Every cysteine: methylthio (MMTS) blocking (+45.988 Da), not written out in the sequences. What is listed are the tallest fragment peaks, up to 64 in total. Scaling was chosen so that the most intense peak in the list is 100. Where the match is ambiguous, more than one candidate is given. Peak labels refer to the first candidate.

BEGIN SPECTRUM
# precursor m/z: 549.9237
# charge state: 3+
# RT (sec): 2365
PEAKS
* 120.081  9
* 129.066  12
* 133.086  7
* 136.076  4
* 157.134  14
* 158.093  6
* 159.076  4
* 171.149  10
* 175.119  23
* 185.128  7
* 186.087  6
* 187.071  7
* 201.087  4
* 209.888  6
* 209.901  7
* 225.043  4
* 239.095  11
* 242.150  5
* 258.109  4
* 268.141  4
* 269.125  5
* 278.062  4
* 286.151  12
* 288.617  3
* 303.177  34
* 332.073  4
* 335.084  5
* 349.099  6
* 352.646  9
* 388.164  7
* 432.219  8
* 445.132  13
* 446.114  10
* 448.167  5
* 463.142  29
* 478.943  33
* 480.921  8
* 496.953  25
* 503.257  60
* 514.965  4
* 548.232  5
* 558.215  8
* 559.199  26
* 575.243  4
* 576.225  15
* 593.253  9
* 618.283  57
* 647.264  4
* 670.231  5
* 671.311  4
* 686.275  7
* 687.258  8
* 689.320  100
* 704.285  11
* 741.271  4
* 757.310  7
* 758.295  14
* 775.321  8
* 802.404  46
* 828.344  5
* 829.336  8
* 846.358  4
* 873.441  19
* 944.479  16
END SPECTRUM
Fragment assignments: y1+ = 175.119, y2+ = 303.177, y3+ = 432.219, y4+ = 503.257, y5+ = 618.283, y6+ = 689.320, y7+ = 802.404, y8+ = 873.441, y9+ = 944.479, b2+ = 278.062, b3+ = 349.099, b4+ = 463.142, b5+ = 576.225, b6+ = 704.285, b7+ = 775.321, b8+ = 846.358, y1-NH3+ = 158.093, y2-NH3+ = 286.151, y6-H2O+ = 671.311, b3-NH3+ = 332.073, b4-H2O+ = 445.132, b4-NH3+ = 446.114, b5-H2O+ = 558.215, b5-NH3+ = 559.199, b6-H2O+ = 686.275, b6-NH3+ = 687.258, b7-H2O+ = 757.310, b7-NH3+ = 758.295, b8-H2O+ = 828.344, b8-NH3+ = 829.336, a5+ = 548.232, AI-CO internal = 157.134, AD-CO internal = 159.076, AI internal = 185.128, AN internal = 186.087, AD internal = 187.071, AE internal = 201.087, LQ internal = 242.150, EQ internal = 258.109, CAN internal = 335.084, CANL internal = 448.167
Best hit: QCANLQAAIADAEQR 99%
PTMs: only the fixed ones; Precursor error: -0.7 ppm; Explained intensity: 77%; Backbone bonds with an ion: 13 of 14; Stretches of unproven order: Q1-C2

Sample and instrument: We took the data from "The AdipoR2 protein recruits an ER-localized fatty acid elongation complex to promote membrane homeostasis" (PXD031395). The study covers Caenorhabditis elegans and Homo sapiens. For digestion, trypsin was used. MS2 fragmentation method: HCD.